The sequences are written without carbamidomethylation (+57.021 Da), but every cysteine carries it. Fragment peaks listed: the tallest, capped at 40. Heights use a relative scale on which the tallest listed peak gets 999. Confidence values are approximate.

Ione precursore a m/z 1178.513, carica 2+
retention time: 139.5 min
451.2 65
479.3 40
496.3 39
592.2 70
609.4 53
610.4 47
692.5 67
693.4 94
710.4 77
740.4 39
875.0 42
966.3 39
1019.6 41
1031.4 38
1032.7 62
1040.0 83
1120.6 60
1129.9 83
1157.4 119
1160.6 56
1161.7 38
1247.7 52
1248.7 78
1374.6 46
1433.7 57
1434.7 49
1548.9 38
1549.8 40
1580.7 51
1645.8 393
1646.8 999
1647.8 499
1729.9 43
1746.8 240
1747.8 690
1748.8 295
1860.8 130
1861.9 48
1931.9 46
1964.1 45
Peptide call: YNFAITPDWN(+0.98)DYDTFVDMK
Conf.: leaning, 65%
Next best: none
Observed mass: 2355.011 Da
What each peak is:
m/z 740.4: y6
m/z 1248.7: y10
m/z 1549.8: y12
m/z 1646.8: y13
m/z 1747.8: y14
m/z 1860.8: y15
m/z 1931.9: y16
m/z 1040.0: y17^2
m/z 496.3: b4
m/z 609.4: b5
m/z 710.4: b6
m/z 1964.1: b16
m/z 1729.9: y14-H2O
m/z 479.3: b4-NH3
m/z 592.2: b5-NH3
m/z 692.5: b6-H2O
m/z 693.4: b6-NH3
m/z 1647.8: y13 iso1
m/z 1748.8: y14 iso1
m/z 1861.9: y15 iso1

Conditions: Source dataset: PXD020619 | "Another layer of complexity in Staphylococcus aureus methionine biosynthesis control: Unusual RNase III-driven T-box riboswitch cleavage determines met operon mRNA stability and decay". Sampled organism(s): Staphylococcus aureus subsp. aureus str. Newman. The sample: strain: Newman; material: cells; medium: chemically defined medium without methionine; treatment: methionine addition after methionine deprivation; dose: 10 mM methionine; time: 240 min after methionine addition; method: Orbitrap Elite, label-free. enzyme=trypsin. Fragmentation was done with CID. MS2 resolution: low (0.5 m/z tolerance).